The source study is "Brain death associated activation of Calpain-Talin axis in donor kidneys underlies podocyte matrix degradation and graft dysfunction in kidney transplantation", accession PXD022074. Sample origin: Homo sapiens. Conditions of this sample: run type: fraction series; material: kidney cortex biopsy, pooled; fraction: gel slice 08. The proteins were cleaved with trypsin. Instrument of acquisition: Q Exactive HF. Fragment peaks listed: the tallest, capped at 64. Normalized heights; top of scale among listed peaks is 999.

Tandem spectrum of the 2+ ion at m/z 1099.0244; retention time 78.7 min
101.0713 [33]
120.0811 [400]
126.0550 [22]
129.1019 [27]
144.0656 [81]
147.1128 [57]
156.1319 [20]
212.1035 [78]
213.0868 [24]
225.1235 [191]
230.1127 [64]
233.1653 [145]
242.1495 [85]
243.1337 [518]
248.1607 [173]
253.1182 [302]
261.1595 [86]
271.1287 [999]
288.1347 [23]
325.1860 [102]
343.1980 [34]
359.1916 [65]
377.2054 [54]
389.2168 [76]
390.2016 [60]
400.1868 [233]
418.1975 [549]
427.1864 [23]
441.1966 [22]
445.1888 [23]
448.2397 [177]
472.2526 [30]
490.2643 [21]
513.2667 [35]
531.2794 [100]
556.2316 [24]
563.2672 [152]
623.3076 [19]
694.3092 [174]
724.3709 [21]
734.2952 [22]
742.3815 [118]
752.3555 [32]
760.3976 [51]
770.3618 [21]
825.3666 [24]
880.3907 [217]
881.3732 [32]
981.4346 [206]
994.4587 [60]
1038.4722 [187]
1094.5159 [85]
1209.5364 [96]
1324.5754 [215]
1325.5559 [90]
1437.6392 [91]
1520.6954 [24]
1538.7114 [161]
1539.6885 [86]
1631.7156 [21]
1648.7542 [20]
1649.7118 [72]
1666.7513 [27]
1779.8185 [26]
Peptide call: (ac)-EVFIQTLDDLTWMDAETK
ID confidence: good, 85%
Modifications: acetylation on the N-terminus
Mass error: +2.1 ppm
Taxon: Homo sapiens
Interpreted peaks: 271.1287 = b2; 418.1975 = b3; 243.1337 = a2; 120.0811 = imm F; 253.1182 = b2-H2O; 400.1868 = b3-H2O; 880.3907 = y7; 1324.5754 = y11; 981.4346 = y8; 448.2397 = y4; 694.3092 = y6; 248.1607 = y2; 1538.7114 = y13; 563.2672 = y5; 233.1653 = internal-FI-CO; 742.3815 = b6-H2O; 325.1860 = internal-IQT-H2O; 531.2794 = b4; 1209.5364 = y10; 1437.6392 = y12; 261.1595 = internal-FI; 1094.5159 = y9; 242.1495 = internal-IQ; 144.0656 = a1; 212.1035 = internal-QT-H2O; 389.2168 = internal-FIQ; 1649.7118 = y14-NH3; 359.1916 = y3-H2O; 230.1127 = internal-QT; 390.2016 = a3; 147.1128 = y1; 377.2054 = y3; 760.3976 = b6; 513.2667 = b4-H2O; 343.1980 = internal-IQT; 101.0713 = imm Q; 129.1019 = y1-H2O; 1666.7513 = y14; 1779.8185 = y15; 825.3666 = y14-NH3++; 1520.6954 = y13-H2O; 288.1347 = internal-TW; 490.2643 = internal-FIQT; 1648.7542 = y14-H2O